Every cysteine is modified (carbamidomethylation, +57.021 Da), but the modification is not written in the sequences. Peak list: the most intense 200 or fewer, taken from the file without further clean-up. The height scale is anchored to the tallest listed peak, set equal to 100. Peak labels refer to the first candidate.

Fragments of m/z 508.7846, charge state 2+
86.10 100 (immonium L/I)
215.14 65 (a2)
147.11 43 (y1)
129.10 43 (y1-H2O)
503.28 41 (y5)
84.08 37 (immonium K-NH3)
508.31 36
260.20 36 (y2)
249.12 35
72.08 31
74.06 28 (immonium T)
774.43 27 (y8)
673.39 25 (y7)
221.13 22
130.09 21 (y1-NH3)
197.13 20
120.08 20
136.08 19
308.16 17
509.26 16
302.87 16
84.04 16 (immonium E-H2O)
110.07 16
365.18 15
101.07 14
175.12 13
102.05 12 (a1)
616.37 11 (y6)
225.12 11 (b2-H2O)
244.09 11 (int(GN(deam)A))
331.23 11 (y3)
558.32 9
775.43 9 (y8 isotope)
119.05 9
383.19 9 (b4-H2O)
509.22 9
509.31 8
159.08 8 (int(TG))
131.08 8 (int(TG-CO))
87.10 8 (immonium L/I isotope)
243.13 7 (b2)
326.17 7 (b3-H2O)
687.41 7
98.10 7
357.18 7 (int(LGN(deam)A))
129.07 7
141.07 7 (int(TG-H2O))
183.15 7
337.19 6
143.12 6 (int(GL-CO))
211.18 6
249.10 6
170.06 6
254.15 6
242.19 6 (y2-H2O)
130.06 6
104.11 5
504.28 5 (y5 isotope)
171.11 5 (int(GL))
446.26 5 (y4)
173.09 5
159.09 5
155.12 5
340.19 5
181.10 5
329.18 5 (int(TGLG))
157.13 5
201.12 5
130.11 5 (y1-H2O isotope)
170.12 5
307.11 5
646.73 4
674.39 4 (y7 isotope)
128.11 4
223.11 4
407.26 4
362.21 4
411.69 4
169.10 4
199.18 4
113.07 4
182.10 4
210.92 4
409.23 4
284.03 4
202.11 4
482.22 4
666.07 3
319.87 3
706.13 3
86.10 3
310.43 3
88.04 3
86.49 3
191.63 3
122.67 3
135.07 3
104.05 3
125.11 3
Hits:
* ELTGLGN(deam)ALK	very strong, 99%
PTMs: deamidation on N7
Monoisotopic mass: 1015.5550 Da
Error: -0.3 ppm
Share of listed intensity explained: 55%
Bond coverage: 8 of 9
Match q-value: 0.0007
Taxon: Mus musculus
Measured neutral mass: 1015.555 Da
Order taken from the database: E1-L2

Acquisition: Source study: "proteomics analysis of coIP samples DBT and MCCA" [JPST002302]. The sample analysed here came from Mus musculus. Recorded for this sample: genotype: wild type; treatment: IgG control pull-down. Digestion protease: trypsin. Spectra were acquired by HCD fragmentation; the instrument was Q Exactive.